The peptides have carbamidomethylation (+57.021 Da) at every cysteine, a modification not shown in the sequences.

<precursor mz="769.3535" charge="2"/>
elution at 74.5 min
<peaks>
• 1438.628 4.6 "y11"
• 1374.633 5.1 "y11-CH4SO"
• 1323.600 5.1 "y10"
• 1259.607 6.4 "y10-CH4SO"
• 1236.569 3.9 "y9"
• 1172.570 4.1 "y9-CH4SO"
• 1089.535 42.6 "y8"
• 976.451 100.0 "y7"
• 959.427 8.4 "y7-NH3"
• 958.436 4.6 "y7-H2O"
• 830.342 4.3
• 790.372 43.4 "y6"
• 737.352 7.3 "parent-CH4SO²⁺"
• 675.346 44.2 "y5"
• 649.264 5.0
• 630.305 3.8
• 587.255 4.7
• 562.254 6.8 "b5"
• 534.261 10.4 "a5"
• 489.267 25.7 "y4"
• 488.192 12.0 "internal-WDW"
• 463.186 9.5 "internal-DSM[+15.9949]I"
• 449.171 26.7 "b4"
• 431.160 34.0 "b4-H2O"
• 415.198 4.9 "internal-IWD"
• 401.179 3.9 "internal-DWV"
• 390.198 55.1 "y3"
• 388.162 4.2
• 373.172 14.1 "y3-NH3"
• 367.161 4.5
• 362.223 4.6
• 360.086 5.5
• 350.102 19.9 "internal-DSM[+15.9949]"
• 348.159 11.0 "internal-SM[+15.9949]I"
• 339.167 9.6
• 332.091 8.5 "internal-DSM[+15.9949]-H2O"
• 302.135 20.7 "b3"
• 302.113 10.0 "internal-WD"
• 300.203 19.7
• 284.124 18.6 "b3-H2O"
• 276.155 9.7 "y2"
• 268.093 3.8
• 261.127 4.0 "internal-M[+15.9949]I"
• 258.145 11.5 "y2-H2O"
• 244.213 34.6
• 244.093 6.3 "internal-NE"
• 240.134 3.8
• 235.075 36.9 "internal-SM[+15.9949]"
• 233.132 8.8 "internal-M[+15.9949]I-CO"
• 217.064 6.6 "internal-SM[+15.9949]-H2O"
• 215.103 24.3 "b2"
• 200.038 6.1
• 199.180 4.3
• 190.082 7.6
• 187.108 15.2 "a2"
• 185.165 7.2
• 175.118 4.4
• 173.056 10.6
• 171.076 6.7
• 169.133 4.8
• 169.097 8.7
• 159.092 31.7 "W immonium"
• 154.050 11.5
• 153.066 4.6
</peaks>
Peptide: VDSM[+15.9949]IWDWVNEK - 99%
Mods: oxidation on M4
Monoisotopic mass: 1536.6919 Da
Precursor mass error: +0.4 ppm
Bond coverage: 10 of 11
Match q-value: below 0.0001
Organism: Entamoeba histolytica
Neutral mass: 1536.692 Da
Order taken from the database: E11-K12

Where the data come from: The sample derives from Entamoeba histolytica HM-1:IMSS. Sample conditions: strain: HM-1:IMSS; material: trophozoites; genotype: empty vector (pEhEx-HA mock); treatment: DSP crosslinking; medium: BIS medium; extract: anti-HA co-immunoprecipitation eluate. The proteins had been digested by trypsin. Spectra were acquired on Orbitrap Fusion Lumos.